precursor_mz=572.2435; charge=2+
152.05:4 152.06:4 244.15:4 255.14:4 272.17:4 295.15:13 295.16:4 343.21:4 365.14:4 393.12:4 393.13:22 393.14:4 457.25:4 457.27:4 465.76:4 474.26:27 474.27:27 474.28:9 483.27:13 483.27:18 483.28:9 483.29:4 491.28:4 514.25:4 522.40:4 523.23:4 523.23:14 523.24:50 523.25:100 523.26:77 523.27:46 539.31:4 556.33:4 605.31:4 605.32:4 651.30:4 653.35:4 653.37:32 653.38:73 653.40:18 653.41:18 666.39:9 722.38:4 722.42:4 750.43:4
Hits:
1. S(+79.97)RS(+79.97)PVGGAPR, probability 0.99
Modifications: phosphorylation on S1 and phosphorylation on S3
Calculated mass: 1142.4635 Da
Precursor error: +7.8 ppm
From protein: RRM domain-containing protein (CHLRE_03g164950v5, A0A2K3DWM9)
Residues: 307-316
Precursor neutral mass: 1142.472 Da
Order not shown by the fragments: S1-S3, P9-R10
Matched peaks: y2 at 272.17, y3 at 343.21, y5 at 457.25, y6 at 556.33, y7 at 653.37, y2-17 at 255.14, b3-98 at 393.13, precursor-98^2 at 523.25

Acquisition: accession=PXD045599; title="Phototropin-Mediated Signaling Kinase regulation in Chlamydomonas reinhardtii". Sample source (organism): Chlamydomonas reinhardtii. Protease for the digest: trypsin. The data come from TripleTOF 5600.